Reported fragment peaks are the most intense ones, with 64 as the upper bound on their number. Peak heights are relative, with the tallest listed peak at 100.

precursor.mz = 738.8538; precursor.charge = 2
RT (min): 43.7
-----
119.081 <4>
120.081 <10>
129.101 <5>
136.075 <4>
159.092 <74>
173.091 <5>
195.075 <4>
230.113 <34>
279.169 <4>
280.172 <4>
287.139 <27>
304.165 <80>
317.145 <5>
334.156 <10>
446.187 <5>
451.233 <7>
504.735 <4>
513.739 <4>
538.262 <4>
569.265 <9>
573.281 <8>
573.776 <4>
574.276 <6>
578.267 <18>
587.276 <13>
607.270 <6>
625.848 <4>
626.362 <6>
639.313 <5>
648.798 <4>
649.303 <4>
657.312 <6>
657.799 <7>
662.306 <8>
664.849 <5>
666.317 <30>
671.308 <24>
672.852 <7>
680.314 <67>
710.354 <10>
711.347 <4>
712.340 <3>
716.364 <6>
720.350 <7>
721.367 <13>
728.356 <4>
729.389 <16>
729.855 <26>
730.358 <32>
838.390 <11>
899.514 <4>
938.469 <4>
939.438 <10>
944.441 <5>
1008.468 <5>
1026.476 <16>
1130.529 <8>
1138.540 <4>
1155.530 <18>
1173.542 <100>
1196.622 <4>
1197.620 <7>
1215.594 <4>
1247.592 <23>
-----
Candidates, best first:
- TQSEKYTTSFWV [99%]
Mods: none; Theoretical neutral mass: 1475.6933 Da; Mass error: -0.1 ppm; Explained intensity: 70%; Observed mass: 1475.693 Da; Order taken from the database: T1-Q2, Y6-T7
Marked peaks: 120.081 F immonium | 136.075 Y immonium | 159.092 W immonium | 230.113 b(2) | 304.165 y(2) | 317.145 b(3) | 334.156 internal FW | 446.187 b(4) | 451.233 y(3) | 504.735 b(9)-H2O++ | 513.739 b(9)++ | 538.262 y(4) | 574.276 b(5) | 578.267 b(10)-H2O++ | 587.276 b(10)++ | 639.313 y(5) | 671.308 b(11)-H2O++ | 680.314 b(11)++ | 729.855 prec-H2O++ | 730.358 prec-H2O++ M+1 | 838.390 b(7) | 939.438 b(8) | 1008.468 b(9)-H2O | 1026.476 b(9) | 1155.530 b(10)-H2O | 1173.542 b(10) | 1247.592 y(10)

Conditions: Sample conditions: run type: standard. Fragmentation mode: HCD. Material: synthetic peptides.